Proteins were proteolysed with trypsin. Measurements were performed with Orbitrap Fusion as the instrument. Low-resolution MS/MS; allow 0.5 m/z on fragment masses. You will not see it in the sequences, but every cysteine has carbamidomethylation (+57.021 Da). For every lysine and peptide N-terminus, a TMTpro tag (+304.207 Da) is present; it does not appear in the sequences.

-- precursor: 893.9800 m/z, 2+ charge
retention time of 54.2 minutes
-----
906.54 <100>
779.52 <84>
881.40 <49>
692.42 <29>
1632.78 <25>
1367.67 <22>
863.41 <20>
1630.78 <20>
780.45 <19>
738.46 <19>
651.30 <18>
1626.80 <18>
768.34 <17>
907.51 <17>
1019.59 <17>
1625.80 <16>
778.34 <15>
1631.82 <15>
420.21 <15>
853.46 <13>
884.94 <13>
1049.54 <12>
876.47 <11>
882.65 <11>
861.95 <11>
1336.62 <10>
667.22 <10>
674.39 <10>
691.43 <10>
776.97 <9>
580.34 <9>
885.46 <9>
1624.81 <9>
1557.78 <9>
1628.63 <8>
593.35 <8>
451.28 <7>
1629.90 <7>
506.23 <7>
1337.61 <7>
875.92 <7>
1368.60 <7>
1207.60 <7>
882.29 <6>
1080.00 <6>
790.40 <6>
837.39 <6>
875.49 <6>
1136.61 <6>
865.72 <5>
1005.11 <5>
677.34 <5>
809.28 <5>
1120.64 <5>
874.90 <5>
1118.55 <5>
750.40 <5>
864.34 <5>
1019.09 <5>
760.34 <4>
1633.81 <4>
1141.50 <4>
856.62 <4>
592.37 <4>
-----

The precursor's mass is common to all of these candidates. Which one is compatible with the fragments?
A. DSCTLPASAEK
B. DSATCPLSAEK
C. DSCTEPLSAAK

Option A. For the b and y ions, the match counts are 17 for A, 10 for B and 9 for C.

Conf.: 99%
Labelled peaks: {"y(1)": 451.28, "y(2)": 580.34, "y(3)": 651.30, "y(4)": 738.46, "y(6)": 906.54, "y(7)": 1019.59, "y(8)": 1120.64, "y(10)": 1367.67, "b(1)": 420.21, "b(3)": 667.22, "b(4)": 768.34, "b(5)": 881.40, "b(7)": 1049.54, "b(8)": 1136.61, "b(9)": 1207.60, "b(10)": 1336.62, "b(4)-18": 750.40, "b(5)-18": 863.41, "b(8)-18": 1118.55, "a(5)": 853.46, "precursor-18^2": 884.94, "b(5)-18 isotope": 864.34, "b(5) isotope": 882.29, "y(6) isotope": 907.51, "b(10) isotope": 1337.61, "y(10) isotope": 1368.60}